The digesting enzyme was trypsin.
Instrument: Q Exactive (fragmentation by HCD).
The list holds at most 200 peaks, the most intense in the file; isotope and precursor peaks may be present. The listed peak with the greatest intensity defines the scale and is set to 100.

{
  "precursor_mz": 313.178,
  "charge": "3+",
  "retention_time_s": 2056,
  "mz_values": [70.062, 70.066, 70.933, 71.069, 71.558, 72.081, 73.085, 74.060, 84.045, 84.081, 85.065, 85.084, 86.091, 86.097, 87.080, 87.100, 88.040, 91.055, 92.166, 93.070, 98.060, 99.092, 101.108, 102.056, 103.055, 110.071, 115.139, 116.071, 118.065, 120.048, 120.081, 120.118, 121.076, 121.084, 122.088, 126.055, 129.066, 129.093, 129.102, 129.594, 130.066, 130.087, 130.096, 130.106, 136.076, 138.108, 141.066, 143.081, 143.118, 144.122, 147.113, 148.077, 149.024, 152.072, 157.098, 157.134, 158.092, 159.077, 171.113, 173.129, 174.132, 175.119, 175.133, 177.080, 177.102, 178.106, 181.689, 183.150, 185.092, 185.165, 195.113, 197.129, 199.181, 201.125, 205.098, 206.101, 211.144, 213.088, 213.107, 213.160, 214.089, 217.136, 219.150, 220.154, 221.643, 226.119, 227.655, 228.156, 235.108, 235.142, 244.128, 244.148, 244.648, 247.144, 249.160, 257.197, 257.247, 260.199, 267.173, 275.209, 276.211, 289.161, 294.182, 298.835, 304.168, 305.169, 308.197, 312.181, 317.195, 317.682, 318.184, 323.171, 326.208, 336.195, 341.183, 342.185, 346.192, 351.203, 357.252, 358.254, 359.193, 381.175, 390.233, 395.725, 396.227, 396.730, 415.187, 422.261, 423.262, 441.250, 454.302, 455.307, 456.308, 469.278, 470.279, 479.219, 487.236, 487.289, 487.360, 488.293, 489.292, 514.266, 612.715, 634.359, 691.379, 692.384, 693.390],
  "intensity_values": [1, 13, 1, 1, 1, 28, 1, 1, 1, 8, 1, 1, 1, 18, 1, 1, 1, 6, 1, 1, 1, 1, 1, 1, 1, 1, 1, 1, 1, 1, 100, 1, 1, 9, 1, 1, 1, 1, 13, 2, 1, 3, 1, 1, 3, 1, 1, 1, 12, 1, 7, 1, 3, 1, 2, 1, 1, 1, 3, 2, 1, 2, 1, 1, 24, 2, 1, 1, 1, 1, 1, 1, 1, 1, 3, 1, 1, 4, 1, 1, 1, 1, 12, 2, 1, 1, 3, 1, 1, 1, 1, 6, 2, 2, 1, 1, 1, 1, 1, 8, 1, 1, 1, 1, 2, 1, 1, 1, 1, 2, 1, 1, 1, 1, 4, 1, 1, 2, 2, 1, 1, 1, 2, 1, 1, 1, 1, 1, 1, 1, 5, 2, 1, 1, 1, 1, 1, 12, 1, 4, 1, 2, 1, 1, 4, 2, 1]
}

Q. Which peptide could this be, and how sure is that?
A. {"FVGFPDKK": 0.99}

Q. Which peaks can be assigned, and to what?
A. immonium P 70.066 | immonium P 13C 71.069 | immonium V 72.081 | immonium V 13C 73.085 | y1(2+) 74.060 | immonium K-NH3 84.081 | immonium K-NH3 13C 85.084 | immonium D 88.040 | immonium K 101.108 | immonium F 120.081 | immonium F 13C 121.084 | immonium F 13C2 122.088 | y1-H2O 129.102 | y2-NH3(2+) 129.594 | y1-NH3 130.087 | y2-NH3(2+) 13C 130.096 | y2(2+) 138.108 | y1 147.113 | internal VG 157.098 | internal GF-CO 177.102 | internal GF-CO 13C 178.106 | internal PD-CO 185.092 | internal GF 205.098 | internal GF 13C 206.101 | internal PD 213.088 | internal PD 13C 214.089 | a2 219.150 | a2 13C 220.154 | y4-H2O(2+) 235.142 | internal DK 244.128 | y4(2+) 244.148 | y4(2+) 13C 244.648 | b2 247.144 | y2-H2O 257.197 | y2 275.209 | y2 13C 276.211 | b3 304.168 | b3 13C 305.169 | y5(2+) 317.682 | y5(2+) 13C 318.184 | internal PDK 341.183 | internal PDK 13C 342.185 | y6(2+) 346.192 | y3 390.233 | y7(2+) 395.725 | y7(2+) 13C 396.227 | y7(2+) 13C2 396.730 | y4-H2O 469.278 | y4-H2O 13C 470.279 | y4 487.289 | y4 13C 488.293 | y4 13C2 489.292 | y5 634.359 | y6 691.379 | y6 13C 692.384 | y6 13C2 693.390

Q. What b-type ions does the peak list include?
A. b2 and b3.